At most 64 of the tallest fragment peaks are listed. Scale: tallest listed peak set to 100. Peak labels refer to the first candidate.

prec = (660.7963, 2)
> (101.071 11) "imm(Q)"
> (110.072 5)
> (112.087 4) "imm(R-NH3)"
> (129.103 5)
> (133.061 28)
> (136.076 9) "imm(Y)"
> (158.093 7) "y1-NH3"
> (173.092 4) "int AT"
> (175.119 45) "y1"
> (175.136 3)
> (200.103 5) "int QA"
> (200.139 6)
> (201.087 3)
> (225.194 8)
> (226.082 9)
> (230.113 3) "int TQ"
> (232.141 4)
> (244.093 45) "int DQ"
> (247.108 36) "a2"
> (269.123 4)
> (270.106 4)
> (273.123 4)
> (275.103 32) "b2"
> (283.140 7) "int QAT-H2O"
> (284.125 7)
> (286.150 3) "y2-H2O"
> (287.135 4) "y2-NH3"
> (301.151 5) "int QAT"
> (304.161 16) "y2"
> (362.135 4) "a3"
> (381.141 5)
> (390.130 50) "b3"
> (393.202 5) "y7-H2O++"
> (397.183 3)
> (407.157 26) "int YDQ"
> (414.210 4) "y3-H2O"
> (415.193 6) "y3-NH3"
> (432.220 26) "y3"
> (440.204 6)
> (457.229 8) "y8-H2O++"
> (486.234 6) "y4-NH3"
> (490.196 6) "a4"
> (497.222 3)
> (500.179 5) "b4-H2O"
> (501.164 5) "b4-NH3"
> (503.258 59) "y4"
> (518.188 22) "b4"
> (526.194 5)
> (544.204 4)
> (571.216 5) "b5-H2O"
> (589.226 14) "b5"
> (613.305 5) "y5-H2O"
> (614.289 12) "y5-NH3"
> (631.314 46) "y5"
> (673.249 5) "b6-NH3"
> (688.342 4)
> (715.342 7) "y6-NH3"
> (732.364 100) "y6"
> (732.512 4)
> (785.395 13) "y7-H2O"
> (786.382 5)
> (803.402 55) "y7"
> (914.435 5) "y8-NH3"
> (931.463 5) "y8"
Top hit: [Gln->pyro-Glu]-QYDQATQAQER [firm]
PTMs: cyclisation to pyroglutamate on the N-terminus | Calculated mass: 1319.5742 Da | Backbone bonds with an ion: 9 of 10 | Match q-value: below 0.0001 | Measured neutral mass: 1319.578 Da | Residues the ladder does not order: Q1-Y2

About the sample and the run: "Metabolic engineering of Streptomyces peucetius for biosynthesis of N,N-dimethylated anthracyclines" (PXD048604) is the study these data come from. The sample material stems from Streptomyces peucetius subsp. caesius. Proteins were digested with trypsin. Data were collected with HCD fragmentation on Q Exactive HF.